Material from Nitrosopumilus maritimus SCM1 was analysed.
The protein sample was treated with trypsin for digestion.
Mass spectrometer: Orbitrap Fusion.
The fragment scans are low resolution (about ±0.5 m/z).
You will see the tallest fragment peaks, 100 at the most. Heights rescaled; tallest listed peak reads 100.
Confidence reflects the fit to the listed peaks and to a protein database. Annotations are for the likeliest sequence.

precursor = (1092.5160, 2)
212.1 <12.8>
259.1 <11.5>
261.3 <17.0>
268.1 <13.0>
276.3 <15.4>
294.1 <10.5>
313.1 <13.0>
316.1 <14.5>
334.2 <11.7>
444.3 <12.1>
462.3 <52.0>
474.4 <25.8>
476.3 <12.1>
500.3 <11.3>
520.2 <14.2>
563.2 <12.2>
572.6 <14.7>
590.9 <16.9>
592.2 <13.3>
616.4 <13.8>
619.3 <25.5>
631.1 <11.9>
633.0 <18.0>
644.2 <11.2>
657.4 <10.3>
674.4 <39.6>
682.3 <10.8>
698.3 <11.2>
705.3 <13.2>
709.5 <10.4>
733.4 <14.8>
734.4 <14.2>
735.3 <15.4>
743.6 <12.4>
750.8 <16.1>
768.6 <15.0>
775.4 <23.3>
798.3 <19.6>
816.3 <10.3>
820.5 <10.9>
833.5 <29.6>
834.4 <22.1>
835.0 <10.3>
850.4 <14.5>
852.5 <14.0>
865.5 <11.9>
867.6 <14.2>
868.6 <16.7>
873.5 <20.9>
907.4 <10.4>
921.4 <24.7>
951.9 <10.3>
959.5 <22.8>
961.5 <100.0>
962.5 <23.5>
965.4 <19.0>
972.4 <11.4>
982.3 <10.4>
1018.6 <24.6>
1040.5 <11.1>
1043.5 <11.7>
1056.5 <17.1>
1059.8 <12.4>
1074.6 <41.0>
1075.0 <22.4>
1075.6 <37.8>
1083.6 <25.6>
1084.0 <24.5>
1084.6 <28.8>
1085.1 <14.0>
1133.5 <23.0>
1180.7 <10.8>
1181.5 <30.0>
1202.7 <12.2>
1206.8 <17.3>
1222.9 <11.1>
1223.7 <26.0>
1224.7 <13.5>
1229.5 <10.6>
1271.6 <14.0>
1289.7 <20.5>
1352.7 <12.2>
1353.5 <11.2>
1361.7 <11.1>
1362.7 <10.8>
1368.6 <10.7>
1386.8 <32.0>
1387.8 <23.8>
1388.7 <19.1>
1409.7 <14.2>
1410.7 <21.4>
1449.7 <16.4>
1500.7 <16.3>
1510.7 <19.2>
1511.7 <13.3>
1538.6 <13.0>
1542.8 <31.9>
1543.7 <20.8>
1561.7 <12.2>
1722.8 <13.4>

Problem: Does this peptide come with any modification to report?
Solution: Nope.

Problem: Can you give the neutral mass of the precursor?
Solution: 2183.017 Da, the result of (m/z minus 1.00728) times 2.

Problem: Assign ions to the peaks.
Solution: 276.3 [y2 +TR], 462.3 [y4 +GE], 674.4 [y6 +PD], 775.4 [y7 +T], 961.5 [y8 +W], 1074.6 [y9 +I], 1202.7 [y10 +K], 1289.7 [y11 +S], 1386.8 [y12 +P], 1500.7 [y13 +N], 268.1 [b3 +GPI], 798.3 [b8], 1223.7 [b12], 1409.7 [b13 +W], 1510.7 [b14 +T], 1722.8 [b16 +PD], 444.3 [y4-H2O], 657.4 [y6-NH3], 965.4 [b10-NH3], 1083.6 [precursor-H2O 2+], 962.5 [y8 M+1], 1224.7 [b12 M+1], 1387.8 [y12 M+1], 1511.7 [b14 M+1]

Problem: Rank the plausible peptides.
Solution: GPIGDDENPSKIWTPDGETR, probability 0.99

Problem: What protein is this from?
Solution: Blue (Type 1) copper domain protein (Nmar_1102, A9A4M0), residues 126 to 145.